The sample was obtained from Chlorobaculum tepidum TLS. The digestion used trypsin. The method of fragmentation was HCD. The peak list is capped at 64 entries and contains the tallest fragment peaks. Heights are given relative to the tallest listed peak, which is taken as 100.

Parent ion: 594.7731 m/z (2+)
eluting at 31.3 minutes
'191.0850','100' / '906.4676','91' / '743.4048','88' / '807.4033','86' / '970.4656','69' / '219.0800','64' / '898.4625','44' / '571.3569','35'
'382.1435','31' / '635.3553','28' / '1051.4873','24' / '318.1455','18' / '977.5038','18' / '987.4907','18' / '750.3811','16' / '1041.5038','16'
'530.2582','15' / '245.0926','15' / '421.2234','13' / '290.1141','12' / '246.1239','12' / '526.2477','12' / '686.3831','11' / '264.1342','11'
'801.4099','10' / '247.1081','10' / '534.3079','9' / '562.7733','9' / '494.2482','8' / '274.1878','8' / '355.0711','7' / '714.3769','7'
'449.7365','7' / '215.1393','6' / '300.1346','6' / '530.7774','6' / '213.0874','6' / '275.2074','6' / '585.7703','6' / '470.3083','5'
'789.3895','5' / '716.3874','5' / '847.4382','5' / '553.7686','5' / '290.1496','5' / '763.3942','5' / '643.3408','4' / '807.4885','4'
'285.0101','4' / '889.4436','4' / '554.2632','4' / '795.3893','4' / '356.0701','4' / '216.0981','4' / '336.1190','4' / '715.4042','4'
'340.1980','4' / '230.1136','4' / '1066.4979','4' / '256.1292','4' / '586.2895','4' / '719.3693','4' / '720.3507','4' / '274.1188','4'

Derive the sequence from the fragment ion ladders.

Converting the precursor at m/z 594.7731 (2+) to neutral mass gives 1187.532 Da.

Series: y; read from: C-terminus; start: water plus a proton (19.018):
y2 274.1878: +255.1700 = a gap, perhaps R + V
y3 421.2234: +147.0356 = M(+15.99)
y4 534.3079: +113.0845 = L/I
y5 635.3553: +101.0474 = T
y6 750.3811: +115.0258 = D
y7 807.4033: +57.0222 = G
y8 970.4656: +163.0623 = Y
y9 1041.5038: +71.0382 = A
Step from the final y ion to the whole peptide (MH+): 147.04 = M(+15.99)

From the N-terminus, the b series, with one proton (1.007) as its origin:
b2 219.0800: +218.0727 = a gap, perhaps A + M(+15.99), or M + S
b3 382.1435: +163.0635 = Y

Putting the steps together: M[Oxidation]AYGDTLM[Oxidation][255.1700]. This is not a full sequence. Any L could be I.

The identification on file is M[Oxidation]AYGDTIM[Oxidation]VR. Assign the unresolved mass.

255.1700 = VR (calculated 255.170)
The peptide's calculated mass is 1187.531 Da.

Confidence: high, 99%
Assigned peaks: y2 = 274.1878, y3 = 421.2234, y4 = 534.3079, y5 = 635.3553, y6 = 750.3811, y7 = 807.4033, y8 = 970.4656, y9 = 1041.5038, b2 = 219.0800, b3 = 382.1435, y4-CH4SO = 470.3083, y5-CH4SO = 571.3569, y6-CH4SO = 686.3831, y7-CH4SO = 743.4048, y7-H2O = 789.3895, y8-CH4SO = 906.4676, y9-CH4SO = 977.5038, b3-CH4SO = 318.1455, a2 = 191.0850, prec-CH4SO 2+ = 562.7733, prec-H2O 2+ = 585.7703, internal-TI = 215.1393, internal-YGD = 336.1190